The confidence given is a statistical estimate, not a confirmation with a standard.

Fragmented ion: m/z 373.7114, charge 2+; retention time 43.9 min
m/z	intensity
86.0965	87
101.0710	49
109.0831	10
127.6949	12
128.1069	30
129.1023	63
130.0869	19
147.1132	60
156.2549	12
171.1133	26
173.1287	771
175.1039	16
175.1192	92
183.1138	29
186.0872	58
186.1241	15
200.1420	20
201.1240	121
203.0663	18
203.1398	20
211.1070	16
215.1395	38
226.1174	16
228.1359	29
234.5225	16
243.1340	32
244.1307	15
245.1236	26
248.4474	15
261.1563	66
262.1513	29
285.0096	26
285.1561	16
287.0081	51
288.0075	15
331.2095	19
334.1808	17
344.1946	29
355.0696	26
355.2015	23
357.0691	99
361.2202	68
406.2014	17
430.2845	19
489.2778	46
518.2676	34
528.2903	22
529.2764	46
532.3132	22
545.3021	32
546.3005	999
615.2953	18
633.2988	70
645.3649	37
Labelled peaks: 175.1192 (y1 +R), 262.1513 (y2 +S), 361.2202 (y3 +V), 489.2778 (y4 +Q), 546.3005 (y5 +G), 645.3649 (y6 +V), 201.1240 (b2 +TV), 245.1236 (y2-NH3), 344.1946 (y3-NH3), 528.2903 (y5-H2O), 529.2764 (y5-NH3), 183.1138 (b2-H2O), 173.1287 (a2), 186.0872 (int(GQ)), 228.1359 (int(QV)), 285.1561 (int(VGQ)), 101.0710 (immonium Q)
Candidate sequences: {"TVGQVSR": 0.99}
Molecular formula: C30H55N11O11; Monoisotopic mass: 745.4083 Da; Error: -0.0 ppm; Specificity: one end was not made by the enzyme; Residues the ladder does not order: none

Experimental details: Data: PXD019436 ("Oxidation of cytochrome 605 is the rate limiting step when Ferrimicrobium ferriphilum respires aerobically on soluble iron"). Organism(s): Ferrimicrobium acidiphilum DSM 19497. The sample: strain: DSM 19497; material: cells. Proteins were digested with trypsin. Recorded with HCD fragmentation (instrument: Orbitrap Fusion).